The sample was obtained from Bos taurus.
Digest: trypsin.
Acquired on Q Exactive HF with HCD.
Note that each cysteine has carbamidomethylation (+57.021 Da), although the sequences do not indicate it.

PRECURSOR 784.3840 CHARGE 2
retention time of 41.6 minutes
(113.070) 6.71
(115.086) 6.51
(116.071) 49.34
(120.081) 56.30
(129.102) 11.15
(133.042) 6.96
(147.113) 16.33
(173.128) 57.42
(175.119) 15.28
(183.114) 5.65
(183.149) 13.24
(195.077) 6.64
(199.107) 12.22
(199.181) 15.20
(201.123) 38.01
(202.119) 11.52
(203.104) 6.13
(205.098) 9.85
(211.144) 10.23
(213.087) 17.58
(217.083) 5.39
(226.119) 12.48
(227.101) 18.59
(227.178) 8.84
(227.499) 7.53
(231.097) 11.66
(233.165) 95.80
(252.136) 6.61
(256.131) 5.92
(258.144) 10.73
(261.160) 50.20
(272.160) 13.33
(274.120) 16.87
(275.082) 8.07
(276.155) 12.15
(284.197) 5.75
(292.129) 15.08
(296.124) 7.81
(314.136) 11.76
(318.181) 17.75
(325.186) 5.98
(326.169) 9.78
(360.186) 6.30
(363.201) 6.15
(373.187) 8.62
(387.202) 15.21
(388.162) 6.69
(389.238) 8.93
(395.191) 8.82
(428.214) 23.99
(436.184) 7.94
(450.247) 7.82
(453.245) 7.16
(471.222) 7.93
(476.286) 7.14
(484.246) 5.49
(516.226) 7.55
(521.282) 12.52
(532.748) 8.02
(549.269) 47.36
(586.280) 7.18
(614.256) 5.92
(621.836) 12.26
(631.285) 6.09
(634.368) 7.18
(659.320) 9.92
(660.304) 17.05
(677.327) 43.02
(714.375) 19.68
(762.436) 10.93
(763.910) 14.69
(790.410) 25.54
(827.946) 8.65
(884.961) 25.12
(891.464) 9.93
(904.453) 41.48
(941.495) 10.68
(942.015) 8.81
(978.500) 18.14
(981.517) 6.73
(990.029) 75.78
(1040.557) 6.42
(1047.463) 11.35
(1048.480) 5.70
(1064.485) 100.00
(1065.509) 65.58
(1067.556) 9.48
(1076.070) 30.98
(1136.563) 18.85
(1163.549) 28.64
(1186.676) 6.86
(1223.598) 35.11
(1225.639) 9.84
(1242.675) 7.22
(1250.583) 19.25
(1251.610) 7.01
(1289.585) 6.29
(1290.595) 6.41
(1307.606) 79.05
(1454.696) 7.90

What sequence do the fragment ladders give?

The precursor has m/z 784.3840 and charge 2+, which gives a neutral mass of 1566.753 Da.

y ladder, starting at 19.018 for water plus a proton, read from the C-terminus:
y1 147.113: +128.095 = K
y2 276.155: +129.042 = E
y3 389.238: +113.083 = L/I
y4 549.269: +160.031 = C(+57.02)
y5 677.327: +128.058 = Q
y6 790.410: +113.083 = L/I
y7 904.453: +114.043 = N
y8 1064.485: +160.032 = C(+57.02)
y9 1163.549: +99.064 = V
y10 1250.583: +87.034 = S
y11 1307.606: +57.023 = G
Last y ion to MH+: 260.15 = a gap that could be F + L/I

Take a proton (1.007) as the start and read the b series from the N-terminus:
b2 261.160: +260.153 = a gap that could be F + L/I
b3 318.181: +57.021 = G

Putting the steps together: {260.153}GSVCNLQCLEK. This is not a full sequence. Any L could be I.

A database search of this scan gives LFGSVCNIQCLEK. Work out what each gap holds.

260.153 Da is LF, whose residues add up to 260.152.
The peptide's calculated mass is 1566.753 Da.

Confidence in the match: 0.99
Peaks accounted for: 120.081 -> imm F, 129.102 -> y(1)-H2O, 133.042 -> imm C(cam), 147.113 -> y(1), 205.098 -> internal FG, 233.165 -> a(2), 258.144 -> y(2)-H2O, 261.160 -> b(2), 274.120 -> internal CL, 275.082 -> internal CN, 276.155 -> y(2), 292.129 -> internal FGS, 318.181 -> b(3), 387.202 -> b(4)-H2O, 388.162 -> internal CNI, 389.238 -> y(3), 516.226 -> internal CNIQ, 532.748 -> y(8)²⁺, 549.269 -> y(4), 659.320 -> y(5)-H2O, 660.304 -> y(5)-NH3, 677.327 -> y(5), 790.410 -> y(6), 904.453 -> y(7), 1047.463 -> y(8)-NH3, 1064.485 -> y(8), 1163.549 -> y(9), 1250.583 -> y(10), 1289.585 -> y(11)-H2O, 1290.595 -> y(11)-H2O M+1, 1307.606 -> y(11)